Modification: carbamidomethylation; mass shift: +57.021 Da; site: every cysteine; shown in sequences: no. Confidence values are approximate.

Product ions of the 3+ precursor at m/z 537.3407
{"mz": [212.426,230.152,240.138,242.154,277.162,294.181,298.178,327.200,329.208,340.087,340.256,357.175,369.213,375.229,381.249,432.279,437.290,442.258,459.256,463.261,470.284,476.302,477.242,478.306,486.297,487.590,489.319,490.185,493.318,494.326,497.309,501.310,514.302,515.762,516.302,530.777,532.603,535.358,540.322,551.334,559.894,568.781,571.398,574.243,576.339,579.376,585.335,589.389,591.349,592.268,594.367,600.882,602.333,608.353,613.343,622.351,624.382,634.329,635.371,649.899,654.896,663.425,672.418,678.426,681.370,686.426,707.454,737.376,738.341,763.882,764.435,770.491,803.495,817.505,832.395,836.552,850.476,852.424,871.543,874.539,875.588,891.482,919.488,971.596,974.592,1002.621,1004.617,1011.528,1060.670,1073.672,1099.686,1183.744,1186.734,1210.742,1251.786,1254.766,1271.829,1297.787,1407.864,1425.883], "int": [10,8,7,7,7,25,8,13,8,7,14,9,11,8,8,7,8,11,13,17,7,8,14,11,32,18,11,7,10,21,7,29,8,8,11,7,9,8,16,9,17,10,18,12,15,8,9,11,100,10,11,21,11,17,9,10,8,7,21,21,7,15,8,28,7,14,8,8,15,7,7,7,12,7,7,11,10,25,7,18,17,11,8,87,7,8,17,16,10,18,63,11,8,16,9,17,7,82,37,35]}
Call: ALKPTKPGLLPSLFK [almost certain, 99%]
Explained intensity: 35% | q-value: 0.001 | Source protein: Protein Z-dependent protease inhibitor (SERPINA10, Q9UK55) | Residues: 132-146 | Protein's organism: Homo sapiens | Observed mass: 1609.000 Da | Specificity: one end was not made by the enzyme | Residues whose order the peaks leave open: A1-L2, P4-T5, G8-L10, P11-L13, F14-K15
Fragment annotation: y2 (294.181), internal-LPS (298.178), internal-KPT (327.200), internal-PGLL (381.249), y9(2+) (486.297), b5-H2O (493.318), y5 (591.349), y6-H2O (686.426), y8 (874.539), y9 (971.596), y10 (1099.686), y12 (1297.787), y13-H2O (1407.864), y13 (1425.883)

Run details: This sample is of Homo sapiens origin. The proteins underwent trypsin digestion. Instrument for these spectra: maXis.